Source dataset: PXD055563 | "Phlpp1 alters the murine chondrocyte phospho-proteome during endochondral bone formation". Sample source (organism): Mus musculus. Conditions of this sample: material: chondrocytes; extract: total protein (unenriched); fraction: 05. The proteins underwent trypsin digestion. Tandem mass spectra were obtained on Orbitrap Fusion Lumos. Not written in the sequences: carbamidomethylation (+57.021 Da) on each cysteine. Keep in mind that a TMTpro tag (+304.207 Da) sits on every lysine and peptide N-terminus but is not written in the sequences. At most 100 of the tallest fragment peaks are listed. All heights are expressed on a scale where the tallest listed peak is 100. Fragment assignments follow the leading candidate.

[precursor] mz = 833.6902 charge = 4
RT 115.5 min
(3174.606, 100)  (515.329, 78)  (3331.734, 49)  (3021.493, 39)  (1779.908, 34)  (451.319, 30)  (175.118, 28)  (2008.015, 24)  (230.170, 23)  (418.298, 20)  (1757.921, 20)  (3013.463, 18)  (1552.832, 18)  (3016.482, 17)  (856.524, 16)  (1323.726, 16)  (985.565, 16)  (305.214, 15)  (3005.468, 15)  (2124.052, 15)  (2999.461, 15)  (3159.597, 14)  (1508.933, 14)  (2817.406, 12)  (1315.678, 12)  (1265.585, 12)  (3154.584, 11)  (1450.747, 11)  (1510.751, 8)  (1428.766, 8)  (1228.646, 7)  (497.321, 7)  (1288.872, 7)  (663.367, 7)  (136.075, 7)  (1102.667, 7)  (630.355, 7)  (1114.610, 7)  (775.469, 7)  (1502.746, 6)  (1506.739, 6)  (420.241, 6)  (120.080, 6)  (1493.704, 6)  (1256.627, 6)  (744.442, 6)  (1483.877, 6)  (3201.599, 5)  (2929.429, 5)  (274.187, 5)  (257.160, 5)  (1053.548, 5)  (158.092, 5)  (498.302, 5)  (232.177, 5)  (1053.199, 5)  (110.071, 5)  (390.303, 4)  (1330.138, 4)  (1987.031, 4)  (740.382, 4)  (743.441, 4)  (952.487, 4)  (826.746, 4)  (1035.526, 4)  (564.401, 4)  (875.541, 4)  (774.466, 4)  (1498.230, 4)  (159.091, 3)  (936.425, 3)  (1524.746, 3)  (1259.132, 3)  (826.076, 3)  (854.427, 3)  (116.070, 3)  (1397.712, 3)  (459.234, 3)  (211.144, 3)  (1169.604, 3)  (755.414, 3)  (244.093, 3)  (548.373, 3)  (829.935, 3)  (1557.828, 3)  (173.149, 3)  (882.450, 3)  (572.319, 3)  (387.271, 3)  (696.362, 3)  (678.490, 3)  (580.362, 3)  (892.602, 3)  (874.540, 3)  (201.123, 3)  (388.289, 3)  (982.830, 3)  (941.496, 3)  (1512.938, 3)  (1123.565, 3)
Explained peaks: -
Best match: not identified
Measured neutral mass: 3330.732 Da